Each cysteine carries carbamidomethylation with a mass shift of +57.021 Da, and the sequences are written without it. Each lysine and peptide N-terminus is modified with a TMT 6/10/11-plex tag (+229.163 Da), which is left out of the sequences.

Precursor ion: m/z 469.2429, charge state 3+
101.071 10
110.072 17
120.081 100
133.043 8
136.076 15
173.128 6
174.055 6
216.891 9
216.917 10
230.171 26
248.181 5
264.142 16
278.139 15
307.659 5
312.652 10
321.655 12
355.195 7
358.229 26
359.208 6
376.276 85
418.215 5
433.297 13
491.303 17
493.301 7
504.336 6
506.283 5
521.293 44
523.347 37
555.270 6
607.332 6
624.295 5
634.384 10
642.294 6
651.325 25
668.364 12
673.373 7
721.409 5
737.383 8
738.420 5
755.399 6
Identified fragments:
y1 +K: 376.276
imm(F): 120.081
imm(Y): 136.076
whole tag: 230.171
Call: DYFDEMK
Est. probability: 60%
Measured neutral mass: 1404.707 Da

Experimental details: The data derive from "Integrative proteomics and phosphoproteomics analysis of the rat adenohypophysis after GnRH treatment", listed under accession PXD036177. Sampled organism(s): Rattus norvegicus. Conditions of this sample: material: adenohypophysis; multiplexed conditions: negative control and GnRH (gonadorelin) treated. Protease for the digest: trypsin. Acquired on Q Exactive HF with HCD.